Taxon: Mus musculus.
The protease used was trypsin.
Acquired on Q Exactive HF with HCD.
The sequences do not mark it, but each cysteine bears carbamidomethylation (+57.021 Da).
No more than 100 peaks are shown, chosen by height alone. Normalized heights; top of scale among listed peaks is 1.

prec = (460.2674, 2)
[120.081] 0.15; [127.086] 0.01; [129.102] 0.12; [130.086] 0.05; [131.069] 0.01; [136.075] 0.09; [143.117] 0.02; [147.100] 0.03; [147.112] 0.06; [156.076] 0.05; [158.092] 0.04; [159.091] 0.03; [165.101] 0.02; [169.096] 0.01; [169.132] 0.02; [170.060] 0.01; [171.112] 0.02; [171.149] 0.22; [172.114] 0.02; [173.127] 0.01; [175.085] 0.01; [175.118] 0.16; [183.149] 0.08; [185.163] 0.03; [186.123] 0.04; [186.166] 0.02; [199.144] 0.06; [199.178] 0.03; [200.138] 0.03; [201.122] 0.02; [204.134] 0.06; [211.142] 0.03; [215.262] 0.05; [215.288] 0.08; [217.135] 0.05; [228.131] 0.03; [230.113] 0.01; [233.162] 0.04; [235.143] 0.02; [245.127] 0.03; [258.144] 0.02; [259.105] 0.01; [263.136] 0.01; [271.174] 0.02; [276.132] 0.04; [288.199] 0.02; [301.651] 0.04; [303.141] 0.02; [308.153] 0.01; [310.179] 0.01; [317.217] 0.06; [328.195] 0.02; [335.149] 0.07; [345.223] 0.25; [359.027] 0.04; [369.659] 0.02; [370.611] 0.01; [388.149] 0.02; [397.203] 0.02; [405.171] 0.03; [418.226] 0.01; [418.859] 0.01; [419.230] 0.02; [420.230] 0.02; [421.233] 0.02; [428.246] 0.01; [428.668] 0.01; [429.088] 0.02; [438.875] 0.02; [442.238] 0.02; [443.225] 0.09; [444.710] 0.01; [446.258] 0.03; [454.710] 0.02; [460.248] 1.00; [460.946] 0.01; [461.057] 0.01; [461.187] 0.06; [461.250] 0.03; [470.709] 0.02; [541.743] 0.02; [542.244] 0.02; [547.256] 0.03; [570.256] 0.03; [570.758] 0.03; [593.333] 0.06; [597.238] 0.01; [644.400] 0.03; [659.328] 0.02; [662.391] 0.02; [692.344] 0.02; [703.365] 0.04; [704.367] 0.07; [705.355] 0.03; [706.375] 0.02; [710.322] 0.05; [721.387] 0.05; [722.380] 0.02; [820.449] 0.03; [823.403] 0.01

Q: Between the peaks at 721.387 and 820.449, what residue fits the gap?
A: The spacing of 99.062 matches valine (V), whose residue mass is 99.068.

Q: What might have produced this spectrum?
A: VVQFELGK (prob. 0.99)

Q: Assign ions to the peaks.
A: 171.149 a2; 120.081 immonium F; 129.102 y1-H2O; 704.367 y6-NH3; 593.333 y5; 204.134 y2; 199.144 b2; 317.217 y3; 147.112 y1; 721.387 y6; 130.086 y1-NH3; 186.123 y2-H2O; 703.365 y6-H2O; 446.258 y4; 820.449 y7; 428.246 y4-H2O; 310.179 b3-NH3

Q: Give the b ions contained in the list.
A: b2.

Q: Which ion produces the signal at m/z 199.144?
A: Ion b2 is the peak at m/z 199.144: the first 2 residues (VV), charge 1+.

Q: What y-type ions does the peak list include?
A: y1, y2, y3, y4, y5, y6 and y7.

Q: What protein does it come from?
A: Ryanodine receptor 1 (Ryr1, E9PZQ0), residues 1562 to 1569.